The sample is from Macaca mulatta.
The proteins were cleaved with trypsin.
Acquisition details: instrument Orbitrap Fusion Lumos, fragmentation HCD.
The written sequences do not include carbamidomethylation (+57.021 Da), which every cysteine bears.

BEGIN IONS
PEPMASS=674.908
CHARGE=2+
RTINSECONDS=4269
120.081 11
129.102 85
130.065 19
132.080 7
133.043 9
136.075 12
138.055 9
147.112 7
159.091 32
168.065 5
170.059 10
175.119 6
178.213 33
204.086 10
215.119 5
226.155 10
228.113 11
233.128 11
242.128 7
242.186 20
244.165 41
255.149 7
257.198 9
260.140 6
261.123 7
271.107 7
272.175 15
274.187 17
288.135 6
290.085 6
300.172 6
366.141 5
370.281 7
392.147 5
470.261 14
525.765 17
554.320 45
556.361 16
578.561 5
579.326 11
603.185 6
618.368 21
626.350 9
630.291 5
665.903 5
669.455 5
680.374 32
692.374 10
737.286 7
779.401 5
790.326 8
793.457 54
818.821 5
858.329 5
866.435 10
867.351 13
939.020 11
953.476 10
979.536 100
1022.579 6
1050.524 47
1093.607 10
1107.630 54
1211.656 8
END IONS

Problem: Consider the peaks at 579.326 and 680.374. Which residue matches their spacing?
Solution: That is a gap of 101.048, so it matches threonine (T) (residue mass 101.048).

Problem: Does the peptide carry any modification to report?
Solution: No.

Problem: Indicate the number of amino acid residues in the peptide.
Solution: Residue count: 11.

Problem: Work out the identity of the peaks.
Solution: 120.081 (imm. F), 159.091 (imm. W), 175.119 (y1), 242.186 (b2), 257.198 (KK internal), 272.175 (WL-CO internal), 300.172 (WL internal), 370.281 (b3), 554.320 (y9 2+), 556.361 (b4), 579.326 (y5), 618.368 (y10 2+), 665.903 (parent-H2O 2+), 680.374 (y6), 793.457 (y7), 979.536 (y8), 1107.630 (y9)

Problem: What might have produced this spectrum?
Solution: IKKWLTFSLGR
P(correct): 0.99